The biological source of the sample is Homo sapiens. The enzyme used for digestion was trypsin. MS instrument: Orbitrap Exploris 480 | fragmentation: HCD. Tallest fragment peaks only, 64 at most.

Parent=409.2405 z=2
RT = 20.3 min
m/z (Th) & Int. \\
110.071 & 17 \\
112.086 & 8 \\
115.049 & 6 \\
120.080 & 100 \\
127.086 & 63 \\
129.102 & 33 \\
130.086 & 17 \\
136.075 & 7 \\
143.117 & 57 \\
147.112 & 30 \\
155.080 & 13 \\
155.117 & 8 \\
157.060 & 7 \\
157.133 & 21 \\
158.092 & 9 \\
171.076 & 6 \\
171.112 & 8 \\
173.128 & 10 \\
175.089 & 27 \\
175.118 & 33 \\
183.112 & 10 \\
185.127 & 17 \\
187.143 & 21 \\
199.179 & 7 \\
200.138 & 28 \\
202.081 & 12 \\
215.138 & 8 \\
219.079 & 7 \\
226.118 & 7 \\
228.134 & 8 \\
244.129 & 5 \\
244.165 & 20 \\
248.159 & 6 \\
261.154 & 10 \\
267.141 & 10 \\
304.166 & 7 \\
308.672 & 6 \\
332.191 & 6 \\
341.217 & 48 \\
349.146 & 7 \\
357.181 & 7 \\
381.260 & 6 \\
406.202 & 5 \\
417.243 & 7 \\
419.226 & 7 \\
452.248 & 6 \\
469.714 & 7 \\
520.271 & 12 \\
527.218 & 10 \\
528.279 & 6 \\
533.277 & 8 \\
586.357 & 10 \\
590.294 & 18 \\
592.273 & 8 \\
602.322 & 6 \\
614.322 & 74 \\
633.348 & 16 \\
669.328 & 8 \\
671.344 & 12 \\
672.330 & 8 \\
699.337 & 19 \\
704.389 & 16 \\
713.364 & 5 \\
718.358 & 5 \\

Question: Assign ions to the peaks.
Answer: y1-H2O (129.102), y1-NH3 (130.086), y1 (147.112), a2 (157.133), b2 (185.127), y2-NH3 (244.129), y2 (261.154), y3 (332.191), y4 (419.226), y5 (520.271), y6 (633.348), y7 (704.389)

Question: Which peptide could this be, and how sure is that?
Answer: IALTSANK
Assignment confidence: 99%
Close rivals: n/a

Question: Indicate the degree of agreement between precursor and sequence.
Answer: Error in ppm: -5.0 (calculated m/z 409.2425).

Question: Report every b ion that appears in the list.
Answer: b2.

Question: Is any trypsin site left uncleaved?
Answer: The peptide contains none.

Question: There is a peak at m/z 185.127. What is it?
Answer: The ion b2 gives the peak at m/z 185.127; it corresponds to the first 2 residues (IA), charge 1+.